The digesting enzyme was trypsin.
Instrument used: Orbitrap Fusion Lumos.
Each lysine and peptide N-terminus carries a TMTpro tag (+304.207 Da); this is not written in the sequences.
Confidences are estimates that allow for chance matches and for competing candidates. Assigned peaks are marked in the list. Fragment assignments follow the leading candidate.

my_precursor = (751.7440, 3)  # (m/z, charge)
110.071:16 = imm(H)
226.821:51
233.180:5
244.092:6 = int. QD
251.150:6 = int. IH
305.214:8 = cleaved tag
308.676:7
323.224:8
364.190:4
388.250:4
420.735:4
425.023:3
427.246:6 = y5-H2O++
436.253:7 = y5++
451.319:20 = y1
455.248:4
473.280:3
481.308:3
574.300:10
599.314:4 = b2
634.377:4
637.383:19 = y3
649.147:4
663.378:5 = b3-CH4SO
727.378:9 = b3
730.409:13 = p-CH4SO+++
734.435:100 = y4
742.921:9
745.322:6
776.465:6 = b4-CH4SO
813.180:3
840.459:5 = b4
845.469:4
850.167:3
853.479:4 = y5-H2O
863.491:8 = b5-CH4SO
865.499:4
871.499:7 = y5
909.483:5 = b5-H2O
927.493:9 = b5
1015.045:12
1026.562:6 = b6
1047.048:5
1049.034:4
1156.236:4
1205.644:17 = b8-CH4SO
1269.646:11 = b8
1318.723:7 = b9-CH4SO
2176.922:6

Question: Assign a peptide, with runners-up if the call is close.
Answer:
#1 M[Oxidation]FQLSVQDIHPGEK (high, 99%)

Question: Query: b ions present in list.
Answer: b2, b3, b4, b5, b6 and b8.

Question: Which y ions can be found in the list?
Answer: y1, y3, y4 and y5.

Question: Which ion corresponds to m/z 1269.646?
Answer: The peak at m/z 1269.646 is the ion b8, which here means the first 8 residues (MFQLSVQD), charge 1+.

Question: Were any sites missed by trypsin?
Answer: There are none.